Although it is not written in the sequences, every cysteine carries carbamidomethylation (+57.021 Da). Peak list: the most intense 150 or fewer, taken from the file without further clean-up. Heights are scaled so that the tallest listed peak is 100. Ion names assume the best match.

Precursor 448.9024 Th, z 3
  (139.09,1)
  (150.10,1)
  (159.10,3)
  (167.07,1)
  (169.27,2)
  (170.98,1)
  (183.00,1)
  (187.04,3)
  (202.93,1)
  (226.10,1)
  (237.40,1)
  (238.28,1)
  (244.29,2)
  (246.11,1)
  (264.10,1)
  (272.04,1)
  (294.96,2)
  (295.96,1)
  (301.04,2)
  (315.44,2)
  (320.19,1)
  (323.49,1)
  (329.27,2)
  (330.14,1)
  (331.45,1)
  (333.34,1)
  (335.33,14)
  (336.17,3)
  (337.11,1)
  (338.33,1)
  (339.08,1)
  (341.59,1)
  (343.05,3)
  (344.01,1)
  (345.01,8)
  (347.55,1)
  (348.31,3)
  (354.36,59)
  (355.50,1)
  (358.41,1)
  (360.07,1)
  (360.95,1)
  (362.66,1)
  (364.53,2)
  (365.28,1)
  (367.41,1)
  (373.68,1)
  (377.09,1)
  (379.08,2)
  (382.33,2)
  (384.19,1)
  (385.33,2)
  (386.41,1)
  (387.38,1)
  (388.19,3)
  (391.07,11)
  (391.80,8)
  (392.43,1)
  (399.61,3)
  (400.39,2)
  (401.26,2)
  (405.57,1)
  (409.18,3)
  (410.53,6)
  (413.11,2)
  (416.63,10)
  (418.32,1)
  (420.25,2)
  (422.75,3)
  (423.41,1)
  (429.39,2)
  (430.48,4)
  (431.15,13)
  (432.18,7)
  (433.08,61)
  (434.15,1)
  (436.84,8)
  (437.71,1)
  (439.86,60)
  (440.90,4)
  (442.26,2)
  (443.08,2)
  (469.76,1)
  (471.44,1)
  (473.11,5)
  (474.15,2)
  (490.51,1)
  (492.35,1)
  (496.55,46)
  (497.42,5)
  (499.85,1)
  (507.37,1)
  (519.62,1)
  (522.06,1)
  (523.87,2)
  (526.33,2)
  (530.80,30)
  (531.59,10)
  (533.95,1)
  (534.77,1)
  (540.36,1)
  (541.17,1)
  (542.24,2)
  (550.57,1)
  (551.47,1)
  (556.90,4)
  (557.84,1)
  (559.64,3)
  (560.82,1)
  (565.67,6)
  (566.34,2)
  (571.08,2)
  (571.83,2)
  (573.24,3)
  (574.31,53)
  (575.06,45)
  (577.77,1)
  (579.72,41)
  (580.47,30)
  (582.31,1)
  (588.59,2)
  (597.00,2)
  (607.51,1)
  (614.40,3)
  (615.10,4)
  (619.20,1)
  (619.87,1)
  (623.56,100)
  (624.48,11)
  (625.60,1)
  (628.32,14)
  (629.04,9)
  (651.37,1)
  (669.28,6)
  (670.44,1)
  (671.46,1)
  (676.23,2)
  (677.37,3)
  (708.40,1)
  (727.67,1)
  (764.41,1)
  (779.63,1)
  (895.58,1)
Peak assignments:
- y7+, 669.28
- y7++, 335.33
- y10++ +PPK, 496.55
- y11++ +S(+79.97), 579.72
- y12++ +S, 623.56
- b2+ +VS, 187.04
- b6+, 676.23
- b8++ +PV, 436.84
- y11-H3PO4++, 530.80
- y12-H3PO4++, 574.31
- b4-H2O+, 433.08
- b9-H3PO4++, 431.15
- a2+, 159.10
- y11-H3PO4+++ or b3+, 354.36
- p-H3PO4+++, 416.63
- b4-H2O+ isotope, 434.15
- y7+ isotope, 670.44
Putative peptide: VSS(+79.97)PPKPVSAAPK
Probability correct: 0.99
Error: +0.3 ppm; Share of listed intensity explained: 53%; Bond coverage: 5 of 12; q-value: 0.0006; Measured neutral mass: 1343.685 Da

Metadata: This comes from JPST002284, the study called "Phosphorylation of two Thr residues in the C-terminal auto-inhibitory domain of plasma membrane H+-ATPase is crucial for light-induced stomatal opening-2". The material is from Arabidopsis thaliana. Sample conditions: material: guard cell protoplasts; extract: phosphopeptide enrichment (HAMMOC titania). Proteolysis was carried out with trypsin. The data come from LTQ Orbitrap. Expect fragment mass errors of up to 0.5 m/z.